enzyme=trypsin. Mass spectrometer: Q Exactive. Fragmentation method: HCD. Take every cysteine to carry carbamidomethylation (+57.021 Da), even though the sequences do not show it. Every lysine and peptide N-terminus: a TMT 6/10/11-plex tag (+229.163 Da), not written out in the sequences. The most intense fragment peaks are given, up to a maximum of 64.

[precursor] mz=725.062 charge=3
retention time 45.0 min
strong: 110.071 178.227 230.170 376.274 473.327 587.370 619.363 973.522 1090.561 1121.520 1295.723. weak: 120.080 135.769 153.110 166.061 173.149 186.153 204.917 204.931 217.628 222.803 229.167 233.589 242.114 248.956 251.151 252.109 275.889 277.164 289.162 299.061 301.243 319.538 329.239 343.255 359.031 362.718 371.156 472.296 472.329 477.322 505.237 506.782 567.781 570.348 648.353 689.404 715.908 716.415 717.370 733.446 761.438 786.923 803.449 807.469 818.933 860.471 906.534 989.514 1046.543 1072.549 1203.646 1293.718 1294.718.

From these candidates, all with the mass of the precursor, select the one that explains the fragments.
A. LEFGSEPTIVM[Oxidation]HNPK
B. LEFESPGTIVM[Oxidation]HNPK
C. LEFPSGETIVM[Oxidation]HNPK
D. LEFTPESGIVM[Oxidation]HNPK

Option C.

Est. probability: 0.99
What each peak is: {"110.071": "imm(H)", "120.080": "imm(F)", "230.170": "whole tag", "242.114": "internal PSG", "252.109": "internal HN", "343.255": "b1", "362.718": "y4++", "371.156": "internal PSGE", "376.274": "y1", "472.296": "b2", "473.327": "y2", "570.348": "y3-NH3", "587.370": "y3", "619.363": "b3", "648.353": "y9-H2O++", "716.415": "b4", "803.449": "b5", "807.469": "y5-CH4SO", "860.471": "b6", "906.534": "y6-CH4SO", "989.514": "b7", "1072.549": "b8-H2O", "1090.561": "b8", "1203.646": "b9"}